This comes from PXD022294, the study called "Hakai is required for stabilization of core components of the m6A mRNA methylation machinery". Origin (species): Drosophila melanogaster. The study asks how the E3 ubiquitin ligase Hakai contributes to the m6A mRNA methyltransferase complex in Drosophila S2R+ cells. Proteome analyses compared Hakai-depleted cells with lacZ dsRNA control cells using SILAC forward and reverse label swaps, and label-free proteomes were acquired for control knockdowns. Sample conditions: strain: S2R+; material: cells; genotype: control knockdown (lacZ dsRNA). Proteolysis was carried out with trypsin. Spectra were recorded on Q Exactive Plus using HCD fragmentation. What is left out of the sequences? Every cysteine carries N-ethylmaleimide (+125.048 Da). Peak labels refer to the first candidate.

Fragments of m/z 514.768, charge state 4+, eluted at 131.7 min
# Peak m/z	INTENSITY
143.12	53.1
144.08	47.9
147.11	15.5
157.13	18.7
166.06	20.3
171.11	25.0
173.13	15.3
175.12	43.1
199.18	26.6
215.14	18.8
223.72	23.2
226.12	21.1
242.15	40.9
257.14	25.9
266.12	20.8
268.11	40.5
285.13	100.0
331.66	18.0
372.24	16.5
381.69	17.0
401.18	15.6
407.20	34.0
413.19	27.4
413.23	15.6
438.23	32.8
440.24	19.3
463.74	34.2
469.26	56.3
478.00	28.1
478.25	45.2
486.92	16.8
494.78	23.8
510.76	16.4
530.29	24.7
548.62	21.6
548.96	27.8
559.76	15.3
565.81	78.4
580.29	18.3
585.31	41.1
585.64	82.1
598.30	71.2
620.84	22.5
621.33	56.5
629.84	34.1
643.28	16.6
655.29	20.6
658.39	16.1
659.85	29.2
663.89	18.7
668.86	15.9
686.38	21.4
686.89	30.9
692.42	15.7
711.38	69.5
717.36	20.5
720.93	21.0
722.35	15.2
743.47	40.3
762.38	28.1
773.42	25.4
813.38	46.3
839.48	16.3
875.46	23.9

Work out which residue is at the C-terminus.
Arginine, symbol R.

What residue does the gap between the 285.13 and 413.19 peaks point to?
Spacing 128.06 -> glutamine (Q), residue mass 128.06.

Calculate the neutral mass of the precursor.
2055.043 Da, the result of (m/z minus 1.00728) times 4.

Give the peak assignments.
ion	m/z
b2	285.13
y4	598.30
y5	711.38
y3	469.26
y15^4 M+1	478.25
y1	175.12
y10^2	659.85
y15^4	478.00
y13^3 M+1	548.96
b3	413.19
a2	257.14
y13^3	548.62
y11^2	717.36
y10^3	440.24
y4-H2O	580.29
b12^3	486.92
y6	839.48
b9^2	559.76

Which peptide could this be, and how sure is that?
FHQPLDHENVKLEFFR
Confidence: firm